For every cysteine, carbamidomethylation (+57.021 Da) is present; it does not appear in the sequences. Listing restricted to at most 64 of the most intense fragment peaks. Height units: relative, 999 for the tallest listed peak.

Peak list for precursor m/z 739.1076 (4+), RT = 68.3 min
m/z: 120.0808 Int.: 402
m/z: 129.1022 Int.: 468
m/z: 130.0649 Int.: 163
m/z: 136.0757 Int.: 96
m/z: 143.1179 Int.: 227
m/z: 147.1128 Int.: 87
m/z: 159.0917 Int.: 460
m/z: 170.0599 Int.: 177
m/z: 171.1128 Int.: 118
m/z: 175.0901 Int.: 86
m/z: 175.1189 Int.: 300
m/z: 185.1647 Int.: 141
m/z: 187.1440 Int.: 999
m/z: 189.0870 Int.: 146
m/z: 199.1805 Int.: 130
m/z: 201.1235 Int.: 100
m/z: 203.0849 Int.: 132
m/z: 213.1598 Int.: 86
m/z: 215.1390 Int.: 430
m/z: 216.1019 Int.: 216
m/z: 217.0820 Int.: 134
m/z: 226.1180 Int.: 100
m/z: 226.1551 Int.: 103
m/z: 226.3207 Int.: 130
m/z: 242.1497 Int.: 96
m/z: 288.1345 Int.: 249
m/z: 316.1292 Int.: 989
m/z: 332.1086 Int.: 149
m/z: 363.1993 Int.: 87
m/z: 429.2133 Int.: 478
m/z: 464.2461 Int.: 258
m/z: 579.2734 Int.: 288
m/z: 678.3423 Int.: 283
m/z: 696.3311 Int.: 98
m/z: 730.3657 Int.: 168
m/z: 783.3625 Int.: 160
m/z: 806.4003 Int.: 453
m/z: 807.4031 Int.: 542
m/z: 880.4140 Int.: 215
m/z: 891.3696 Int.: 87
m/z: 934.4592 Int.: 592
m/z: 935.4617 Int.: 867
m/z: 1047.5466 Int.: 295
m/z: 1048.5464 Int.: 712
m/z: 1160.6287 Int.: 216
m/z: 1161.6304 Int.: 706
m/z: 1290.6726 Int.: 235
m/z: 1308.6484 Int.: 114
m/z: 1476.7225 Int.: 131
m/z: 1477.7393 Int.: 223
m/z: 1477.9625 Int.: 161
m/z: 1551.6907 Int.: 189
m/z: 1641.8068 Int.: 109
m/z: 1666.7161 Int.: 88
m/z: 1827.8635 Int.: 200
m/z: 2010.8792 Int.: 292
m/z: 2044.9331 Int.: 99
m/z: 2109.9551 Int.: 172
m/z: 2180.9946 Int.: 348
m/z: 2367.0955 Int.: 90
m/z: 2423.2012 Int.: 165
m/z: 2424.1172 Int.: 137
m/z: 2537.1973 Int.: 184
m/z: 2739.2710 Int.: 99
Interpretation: TLMALGSVAVTKDDGCYRGEPSWFHR (fairly high)
Monoisotopic mass: 2952.4011 Da; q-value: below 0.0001; Species: Rattus norvegicus; Neutral mass: 2952.401 Da; Order not shown by the fragments: T1-L2, M3-A4, S7-V8, T11-K12, G15-H25
Peak labels:
m/z: 120.0808 Int.: 402 [Imm-F]
m/z: 129.1022 Int.: 468 [none]
m/z: 130.0649 Int.: 163 [none]
m/z: 136.0757 Int.: 96 [Imm-Y]
m/z: 143.1179 Int.: 227 [none]
m/z: 147.1128 Int.: 87 [none]
m/z: 159.0917 Int.: 460 [Imm-W]
m/z: 170.0599 Int.: 177 [none]
m/z: 171.1128 Int.: 118 [none]
m/z: 175.0901 Int.: 86 [none]
m/z: 175.1189 Int.: 300 [y1+]
m/z: 185.1647 Int.: 141 [none]
m/z: 187.1440 Int.: 999 [a2+]
m/z: 189.0870 Int.: 146 [none]
m/z: 199.1805 Int.: 130 [none]
m/z: 201.1235 Int.: 100 [none]
m/z: 203.0849 Int.: 132 [none]
m/z: 213.1598 Int.: 86 [none]
m/z: 215.1390 Int.: 430 [b2+]
m/z: 216.1019 Int.: 216 [none]
m/z: 217.0820 Int.: 134 [none]
m/z: 226.1180 Int.: 100 [none]
m/z: 226.1551 Int.: 103 [none]
m/z: 226.3207 Int.: 130 [none]
m/z: 242.1497 Int.: 96 [int(ALG)]
m/z: 288.1345 Int.: 249 [none]
m/z: 316.1292 Int.: 989 [none]
m/z: 332.1086 Int.: 149 [none]
m/z: 363.1993 Int.: 87 [none]
m/z: 429.2133 Int.: 478 [none]
m/z: 464.2461 Int.: 258 [none]
m/z: 579.2734 Int.: 288 [none]
m/z: 678.3423 Int.: 283 [none]
m/z: 696.3311 Int.: 98 [none]
m/z: 730.3657 Int.: 168 [none]
m/z: 783.3625 Int.: 160 [none]
m/z: 806.4003 Int.: 453 [none]
m/z: 807.4031 Int.: 542 [none]
m/z: 880.4140 Int.: 215 [none]
m/z: 891.3696 Int.: 87 [y14++]
m/z: 934.4592 Int.: 592 [none]
m/z: 935.4617 Int.: 867 [none]
m/z: 1047.5466 Int.: 295 [none]
m/z: 1048.5464 Int.: 712 [none]
m/z: 1160.6287 Int.: 216 [none]
m/z: 1161.6304 Int.: 706 [none]
m/z: 1290.6726 Int.: 235 [none]
m/z: 1308.6484 Int.: 114 [none]
m/z: 1476.7225 Int.: 131 [none]
m/z: 1477.7393 Int.: 223 [none]
m/z: 1477.9625 Int.: 161 [none]
m/z: 1551.6907 Int.: 189 [y12+]
m/z: 1641.8068 Int.: 109 [none]
m/z: 1666.7161 Int.: 88 [y13+]
m/z: 1827.8635 Int.: 200 [none]
m/z: 2010.8792 Int.: 292 [y16+]
m/z: 2044.9331 Int.: 99 [none]
m/z: 2109.9551 Int.: 172 [y17+]
m/z: 2180.9946 Int.: 348 [y18+]
m/z: 2367.0955 Int.: 90 [y20+]
m/z: 2423.2012 Int.: 165 [none]
m/z: 2424.1172 Int.: 137 [y21+]
m/z: 2537.1973 Int.: 184 [y22+]
m/z: 2739.2710 Int.: 99 [y24+]

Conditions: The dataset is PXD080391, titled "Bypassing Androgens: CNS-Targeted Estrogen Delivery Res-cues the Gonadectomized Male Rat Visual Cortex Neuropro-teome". Species: Rattus norvegicus. Sample conditions: strain: Brown Norway; material: visual cortex; treatment: orchiectomy. The protein sample was treated with trypsin for digestion. Data were collected on Orbitrap Exploris 480.